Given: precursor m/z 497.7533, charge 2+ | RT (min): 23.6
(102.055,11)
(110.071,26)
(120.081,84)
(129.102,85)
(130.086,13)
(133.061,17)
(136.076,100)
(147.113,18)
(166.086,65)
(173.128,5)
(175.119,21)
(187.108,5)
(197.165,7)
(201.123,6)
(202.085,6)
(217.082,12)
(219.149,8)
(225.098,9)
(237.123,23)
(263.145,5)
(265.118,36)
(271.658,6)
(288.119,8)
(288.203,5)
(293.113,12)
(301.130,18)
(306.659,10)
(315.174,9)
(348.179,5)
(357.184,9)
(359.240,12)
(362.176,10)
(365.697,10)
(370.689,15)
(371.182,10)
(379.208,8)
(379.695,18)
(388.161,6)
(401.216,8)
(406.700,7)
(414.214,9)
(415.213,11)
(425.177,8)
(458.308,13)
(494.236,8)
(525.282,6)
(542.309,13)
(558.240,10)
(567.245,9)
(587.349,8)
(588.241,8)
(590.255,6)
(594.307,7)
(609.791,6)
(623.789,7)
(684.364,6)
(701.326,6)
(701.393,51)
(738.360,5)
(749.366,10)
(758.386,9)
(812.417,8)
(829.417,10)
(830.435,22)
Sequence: KLYHSEAF (95%)
Modified residues: none | Calculated mass: 993.4920 Da | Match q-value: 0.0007 | Taxon: Homo sapiens | Cleavage: one end was not made by the enzyme | Residues the ladder does not order: K1-Y3
Matched peaks:
- y1, 166.086
- y2, 237.123
- y5, 590.255
- b4, 542.309
- b4++, 271.658
- b5++, 315.174
- b6, 758.386
- b6++, 379.695
- b7, 829.417
- b7++, 415.213
- b4-NH3, 525.282
- b4-NH3++, 263.145
- b5-NH3++, 306.659
- b6-H2O++, 370.689
- b6-NH3++, 371.182
- b7-NH3++, 406.700
- internal SE, 217.082
- internal HS, 225.098
- internal SEA, 288.119
- internal YH, 301.130
- internal YHS, 388.161
- internal LYH, 414.214
- internal HSEA, 425.177
- Imm-E, 102.055
- Imm-H, 110.071
- Imm-F, 120.081
- Imm-Y, 136.076

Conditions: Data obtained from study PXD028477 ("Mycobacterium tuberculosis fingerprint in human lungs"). The study covers Homo sapiens and Mycobacterium tuberculosis H37Rv. EBC lyophilised; 35 µg protein in 5% SDS, TCEP/chloroacetamide, S-Trap trypsin digestion; nanoLC C18 50 cm, 60 min gradient, Q Exactive HF-X DDA top12 HCD; Mascot search against human and M. tuberculosis H37Rv. Recorded for this sample: material: exhaled breath condensate; extract: total protein, trypsin digest. Protease for the digest: trypsin. Analysis was carried out on Q Exactive HF-X.